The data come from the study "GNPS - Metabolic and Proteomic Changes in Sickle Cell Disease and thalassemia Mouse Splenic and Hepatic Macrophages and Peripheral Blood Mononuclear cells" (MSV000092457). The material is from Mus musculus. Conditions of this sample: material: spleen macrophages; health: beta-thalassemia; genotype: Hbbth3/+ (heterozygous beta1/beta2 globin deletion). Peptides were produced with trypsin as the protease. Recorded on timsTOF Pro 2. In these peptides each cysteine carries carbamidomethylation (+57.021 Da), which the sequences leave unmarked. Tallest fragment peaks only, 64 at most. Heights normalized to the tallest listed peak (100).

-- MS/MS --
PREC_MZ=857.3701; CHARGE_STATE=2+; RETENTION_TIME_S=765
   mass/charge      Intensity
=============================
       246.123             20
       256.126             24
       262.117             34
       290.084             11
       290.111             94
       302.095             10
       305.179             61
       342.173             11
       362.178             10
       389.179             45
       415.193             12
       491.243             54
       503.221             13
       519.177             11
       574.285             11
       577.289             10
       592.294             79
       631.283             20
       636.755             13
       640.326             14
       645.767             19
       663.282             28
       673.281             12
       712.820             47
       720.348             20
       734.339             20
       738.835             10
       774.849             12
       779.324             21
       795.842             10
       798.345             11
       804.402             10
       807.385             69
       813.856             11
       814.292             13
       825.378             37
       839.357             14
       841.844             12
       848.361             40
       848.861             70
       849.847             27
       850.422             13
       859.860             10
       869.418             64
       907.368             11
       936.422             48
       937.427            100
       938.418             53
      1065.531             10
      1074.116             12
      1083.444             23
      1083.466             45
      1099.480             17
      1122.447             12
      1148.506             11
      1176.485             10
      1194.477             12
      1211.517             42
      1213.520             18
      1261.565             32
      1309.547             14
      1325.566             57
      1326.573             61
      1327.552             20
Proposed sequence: SW[+15.9949]VNQM[+15.9949]ESQTGEASK
Conf.: 0.90
Modified residues: oxidation on W2 and oxidation on M6
Monoisotopic mass: 1712.7312 Da
Precursor mass error: -3.2 ppm
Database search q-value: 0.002
From protein: Ras GTPase-activating-like protein IQGAP1 (Iqgap1, Q9JKF1)
Protein positions: 1097-1111
Neutral mass: 1712.726 Da
Residues whose order the peaks leave open: G11-E12, A13-K15
Marked peaks:
305.179	y3+
491.243	y5+
592.294	y6+
720.348	y7+
807.385	y8+
936.422	y9+
1083.466	y10+
1211.517	y11+
1325.566	y12+
663.282	y12++
712.820	y13++
813.856	y14++
290.111	b2+
389.179	b3+
503.221	b4+
631.283	b5+
907.368	b7+
1122.447	b9+
574.285	y6-H2O+
1194.477	y11-NH3+
1261.565	y12-CH4SO+
262.117	a2+
848.361	prec-H2O++
848.861	prec-NH3++
1326.573	y12+ 13C